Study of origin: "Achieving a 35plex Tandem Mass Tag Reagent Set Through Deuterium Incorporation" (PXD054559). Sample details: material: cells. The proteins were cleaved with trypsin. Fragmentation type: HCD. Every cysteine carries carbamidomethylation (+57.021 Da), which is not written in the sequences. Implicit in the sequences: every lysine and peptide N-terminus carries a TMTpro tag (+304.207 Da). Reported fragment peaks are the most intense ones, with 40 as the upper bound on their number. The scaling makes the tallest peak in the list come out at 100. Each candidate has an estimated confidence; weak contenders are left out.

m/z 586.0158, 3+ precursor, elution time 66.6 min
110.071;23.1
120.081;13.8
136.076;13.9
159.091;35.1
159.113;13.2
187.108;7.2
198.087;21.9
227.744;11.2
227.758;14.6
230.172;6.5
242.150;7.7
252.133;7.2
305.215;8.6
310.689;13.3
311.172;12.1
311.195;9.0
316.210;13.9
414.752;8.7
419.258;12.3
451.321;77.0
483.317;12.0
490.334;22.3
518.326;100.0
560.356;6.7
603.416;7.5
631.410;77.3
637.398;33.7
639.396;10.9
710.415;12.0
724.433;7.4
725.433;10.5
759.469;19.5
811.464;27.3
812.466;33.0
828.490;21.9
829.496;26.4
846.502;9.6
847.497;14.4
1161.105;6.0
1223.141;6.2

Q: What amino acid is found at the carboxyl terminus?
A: Lysine, i.e. K.

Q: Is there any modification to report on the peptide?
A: No reportable modification.

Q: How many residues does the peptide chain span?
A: Its length is 11 residues.

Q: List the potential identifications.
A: GGVIQSVSSWK, 99%

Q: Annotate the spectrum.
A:
- 451.321: y1
- 637.398: y2
- 724.433: y3
- 811.464: y4
- 419.258: b2
- 518.326: b3
- 631.410: b4
- 759.469: b5
- 846.502: b6
- 310.689: y2-NH3++
- 828.490: b6-H2O
- 490.334: a3
- 603.416: a4
- 159.113: internal-SV-CO
- 187.108: internal-SV
- 242.150: internal-IQ
- 159.091: immonium W
- 305.215: tag ion

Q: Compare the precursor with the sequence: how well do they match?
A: That is an error of +4.5 ppm, since the calculated m/z is 586.0131.

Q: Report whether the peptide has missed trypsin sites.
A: No missed cleavages.

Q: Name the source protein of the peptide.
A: Protein ARK2N (ARK2N, Q96B23), residues 348 to 358.